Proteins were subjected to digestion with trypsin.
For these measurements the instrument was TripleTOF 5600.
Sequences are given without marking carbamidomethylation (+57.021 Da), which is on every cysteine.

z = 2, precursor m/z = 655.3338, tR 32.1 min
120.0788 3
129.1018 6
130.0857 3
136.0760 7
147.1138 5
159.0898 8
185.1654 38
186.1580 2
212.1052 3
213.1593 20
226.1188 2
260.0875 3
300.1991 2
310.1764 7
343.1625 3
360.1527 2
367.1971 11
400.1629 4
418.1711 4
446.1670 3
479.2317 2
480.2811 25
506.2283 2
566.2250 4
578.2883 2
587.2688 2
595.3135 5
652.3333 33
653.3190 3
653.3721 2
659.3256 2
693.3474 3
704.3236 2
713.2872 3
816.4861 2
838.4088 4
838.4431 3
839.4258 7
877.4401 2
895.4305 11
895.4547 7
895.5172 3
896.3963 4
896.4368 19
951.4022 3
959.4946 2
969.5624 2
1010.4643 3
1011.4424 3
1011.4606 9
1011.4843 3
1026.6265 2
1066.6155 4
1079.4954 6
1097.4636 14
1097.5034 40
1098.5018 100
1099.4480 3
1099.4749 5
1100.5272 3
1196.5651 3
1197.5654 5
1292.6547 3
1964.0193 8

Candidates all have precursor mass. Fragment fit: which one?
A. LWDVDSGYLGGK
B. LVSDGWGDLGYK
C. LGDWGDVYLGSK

Result: B, LVSDGWGDLGYK.

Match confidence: highly likely, 90%
Ion assignments:
129.1018 → y1-H2O
130.0857 → y1-NH3
136.0760 → imm. Y
147.1138 → y1
159.0898 → imm. W
185.1654 → a2
213.1593 → b2
260.0875 → internal SDG
310.1764 → y2
343.1625 → internal GDLG
367.1971 → y3
446.1670 → internal SDGW
480.2811 → y4
578.2883 → y5-NH3
595.3135 → y5
652.3333 → y6
838.4088 → y7
895.4305 → y8
1010.4643 → y9
1079.4954 → y10-H2O
1097.5034 → y10
1196.5651 → y11